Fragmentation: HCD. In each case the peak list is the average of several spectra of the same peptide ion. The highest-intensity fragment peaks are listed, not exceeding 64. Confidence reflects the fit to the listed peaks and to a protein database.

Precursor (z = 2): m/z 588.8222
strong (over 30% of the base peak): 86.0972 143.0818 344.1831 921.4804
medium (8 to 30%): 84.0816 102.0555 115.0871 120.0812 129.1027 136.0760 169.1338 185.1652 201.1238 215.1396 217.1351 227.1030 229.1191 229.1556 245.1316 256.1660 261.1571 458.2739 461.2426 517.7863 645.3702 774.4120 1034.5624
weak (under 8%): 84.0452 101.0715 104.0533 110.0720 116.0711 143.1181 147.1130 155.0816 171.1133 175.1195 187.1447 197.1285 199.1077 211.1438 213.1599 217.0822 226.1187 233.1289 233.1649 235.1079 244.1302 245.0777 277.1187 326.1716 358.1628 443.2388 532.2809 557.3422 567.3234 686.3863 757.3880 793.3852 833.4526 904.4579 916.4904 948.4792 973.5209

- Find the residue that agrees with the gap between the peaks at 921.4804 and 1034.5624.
  Delta = 113.0820; match: leucine or isoleucine (L/I) (residue mass 113.0841).

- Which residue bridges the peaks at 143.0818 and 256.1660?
  The gap equals 113.0842 and corresponds to leucine or isoleucine (L/I), which has a residue mass of 113.0841.

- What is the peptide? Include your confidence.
  [Carbamyl]-VIFEIRDNK (high, 99%)

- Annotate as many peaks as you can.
  84.0452 Imm-E-18, 84.0816 Imm-K-17, 86.0972 Imm-L/I, 102.0555 Imm-E, 115.0871 a_1, 120.0812 Imm-F, 129.1027 y_1-18, 143.0818 b_1, 147.1130 y_1, 244.1302 y_2-17, 256.1660 b_2, 261.1571 y_2, 277.1187 int. FE, 461.2426 y_7^2+, 517.7863 y_8^2+, 532.2809 b_4, 757.3880 y_6-17, 774.4120 y_6, 904.4579 y_7-17, 916.4904 b_7, 921.4804 y_7, 1034.5624 y_8

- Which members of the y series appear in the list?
  y1, y2, y6, y7 and y8.

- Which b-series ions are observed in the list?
  b1, b2, b4 and b7.

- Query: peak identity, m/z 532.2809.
  The ion b_4 accounts for m/z 532.2809: the first 4 residues (VIFE), charge 1+.